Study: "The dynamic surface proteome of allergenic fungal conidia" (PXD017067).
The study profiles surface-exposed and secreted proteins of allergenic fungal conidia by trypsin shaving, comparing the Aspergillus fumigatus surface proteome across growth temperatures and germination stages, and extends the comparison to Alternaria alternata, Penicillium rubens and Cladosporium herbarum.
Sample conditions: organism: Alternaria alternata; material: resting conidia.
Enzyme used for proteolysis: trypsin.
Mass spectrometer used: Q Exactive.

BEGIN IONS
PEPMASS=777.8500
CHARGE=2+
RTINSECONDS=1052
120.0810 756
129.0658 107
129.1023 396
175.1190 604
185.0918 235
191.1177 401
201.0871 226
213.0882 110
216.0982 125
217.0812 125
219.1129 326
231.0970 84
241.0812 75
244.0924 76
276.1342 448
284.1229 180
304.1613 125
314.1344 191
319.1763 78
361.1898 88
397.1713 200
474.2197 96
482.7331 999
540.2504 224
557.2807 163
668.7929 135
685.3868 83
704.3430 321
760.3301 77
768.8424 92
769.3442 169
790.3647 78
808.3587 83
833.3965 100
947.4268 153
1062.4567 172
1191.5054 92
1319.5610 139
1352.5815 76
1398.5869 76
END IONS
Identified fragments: y1 175.12, y2 304.16, y7++ 482.73, y8++ 540.25, y11++ 668.79, b2 219.11, b3 276.13, y4-NH3 557.28, y5-NH3 704.34, y6-NH3 833.40, y7-NH3 947.43, y7-NH3++ 474.22, y8-NH3 1062.46, y9-NH3 1191.51, y11-NH3 1319.56, a2 191.12, precursor-H2O++ 768.84, precursor-NH3++ 769.34, internal-AG 129.07, internal-AE 201.09, internal-NE-CO 216.10, internal-NE 244.09, Imm-F 120.08
Hits:
* FAGAEDNEFNRER (confidence 0.99)
Chemical formula: C65H95N21O24
Precursor error: -0.3 ppm
Share of listed intensity explained: 73%
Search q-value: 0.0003
Measured neutral mass: 1553.685 Da
Order not fixed by the main ion series: F1-A2, A4-E5, N7-R11